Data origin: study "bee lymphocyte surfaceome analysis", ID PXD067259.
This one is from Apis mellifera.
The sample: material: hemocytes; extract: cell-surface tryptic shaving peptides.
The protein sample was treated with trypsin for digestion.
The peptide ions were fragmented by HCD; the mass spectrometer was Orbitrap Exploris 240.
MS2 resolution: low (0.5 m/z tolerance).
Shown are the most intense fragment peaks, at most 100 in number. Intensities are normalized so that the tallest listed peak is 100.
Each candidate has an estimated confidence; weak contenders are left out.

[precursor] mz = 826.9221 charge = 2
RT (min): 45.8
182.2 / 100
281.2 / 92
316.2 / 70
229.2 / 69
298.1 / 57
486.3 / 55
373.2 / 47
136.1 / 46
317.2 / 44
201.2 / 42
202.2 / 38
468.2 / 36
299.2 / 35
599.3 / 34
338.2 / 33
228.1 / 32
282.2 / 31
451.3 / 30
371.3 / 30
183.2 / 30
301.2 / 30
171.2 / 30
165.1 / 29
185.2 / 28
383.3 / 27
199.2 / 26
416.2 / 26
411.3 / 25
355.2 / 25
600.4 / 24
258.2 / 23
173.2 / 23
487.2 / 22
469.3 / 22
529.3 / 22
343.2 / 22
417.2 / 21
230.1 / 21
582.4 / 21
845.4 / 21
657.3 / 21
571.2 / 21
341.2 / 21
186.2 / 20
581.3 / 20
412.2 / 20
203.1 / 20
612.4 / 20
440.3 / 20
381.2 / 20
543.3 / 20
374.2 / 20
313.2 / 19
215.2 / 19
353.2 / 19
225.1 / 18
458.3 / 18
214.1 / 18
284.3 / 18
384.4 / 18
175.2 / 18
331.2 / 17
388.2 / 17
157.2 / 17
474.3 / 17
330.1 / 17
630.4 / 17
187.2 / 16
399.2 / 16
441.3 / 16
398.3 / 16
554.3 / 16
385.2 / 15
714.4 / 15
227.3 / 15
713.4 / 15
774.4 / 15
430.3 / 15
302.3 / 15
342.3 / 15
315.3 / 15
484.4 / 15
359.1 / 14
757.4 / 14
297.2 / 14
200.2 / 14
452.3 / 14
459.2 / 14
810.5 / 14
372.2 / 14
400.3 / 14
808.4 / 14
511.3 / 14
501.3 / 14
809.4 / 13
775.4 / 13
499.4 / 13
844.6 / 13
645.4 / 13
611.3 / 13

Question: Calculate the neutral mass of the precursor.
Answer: The value is 1651.830 Da, the product of (m/z − 1.00728) and 2.

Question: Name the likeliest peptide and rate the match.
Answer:
1. IDSLGLGSTLDSNVVY [firm]

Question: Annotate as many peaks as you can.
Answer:
136.1 Y immonium
182.2 y(1)
201.2 a(2)
229.2 b(2)
281.2 y(2)
298.1 b(3)-H2O
316.2 b(3)
411.3 b(4)-H2O
458.3 a(5)
468.2 b(5)-H2O
486.3 b(5)
487.2 b(5) M+1
581.3 y(5) or b(6)-H2O
599.3 b(6)
844.6 b(9)